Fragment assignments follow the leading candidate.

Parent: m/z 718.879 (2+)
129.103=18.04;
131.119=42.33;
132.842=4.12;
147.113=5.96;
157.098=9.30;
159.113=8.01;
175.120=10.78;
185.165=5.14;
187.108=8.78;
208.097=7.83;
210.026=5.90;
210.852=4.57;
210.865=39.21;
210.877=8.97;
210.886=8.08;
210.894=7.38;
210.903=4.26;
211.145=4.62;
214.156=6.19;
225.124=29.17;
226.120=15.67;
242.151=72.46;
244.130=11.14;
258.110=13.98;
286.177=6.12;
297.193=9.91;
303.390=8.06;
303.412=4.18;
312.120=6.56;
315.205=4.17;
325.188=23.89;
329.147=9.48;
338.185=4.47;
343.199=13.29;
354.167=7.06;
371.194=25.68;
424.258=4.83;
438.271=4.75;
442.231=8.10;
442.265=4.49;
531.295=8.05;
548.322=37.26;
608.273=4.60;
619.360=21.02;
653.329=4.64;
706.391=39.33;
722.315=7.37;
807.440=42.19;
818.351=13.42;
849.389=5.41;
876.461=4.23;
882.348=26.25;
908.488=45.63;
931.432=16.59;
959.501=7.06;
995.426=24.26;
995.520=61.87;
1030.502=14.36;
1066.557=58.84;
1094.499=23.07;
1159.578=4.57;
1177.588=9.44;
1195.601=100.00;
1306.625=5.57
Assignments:
175.120 → y1 +R
338.185 → y2 +Y
548.322 → y4 +PI
619.360 → y5 +A
706.391 → y6 +S
807.440 → y7 +T
908.488 → y8 +T
995.520 → y9 +S
1066.557 → y10 +A
1195.601 → y11 +E
242.151 → b2 +LQ
371.194 → b3 +E
442.231 → b4 +A
531.295 → y4-NH3
1177.588 → y11-H2O
1306.625 → y12-NH3
653.329 → y12-H2O++
225.124 → b2-NH3
354.167 → b3-NH3
214.156 → a2
343.199 → a3
211.145 → internal PI
258.110 → internal QE
329.147 → internal QEA
Candidate sequences: {"LQEASTTSAPIYR": "99%"}
Modified residues: none | Formula: C62H101N17O22 | Intensity explained: 59%
Probably co-isolated: GVSVVIC[+57.0215]NGM[+15.9949]QEK/2 at m/z 718.85, with y1 147.113, b2 157.098, b3 244.130, b5 442.265, y5 608.273, y6 722.315, y7 882.348, y8 995.426, y9 1094.499

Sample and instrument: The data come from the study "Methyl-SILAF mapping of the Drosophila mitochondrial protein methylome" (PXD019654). Material from Drosophila melanogaster was analysed. Protein digestion was performed with trypsin. Acquired with HCD fragmentation.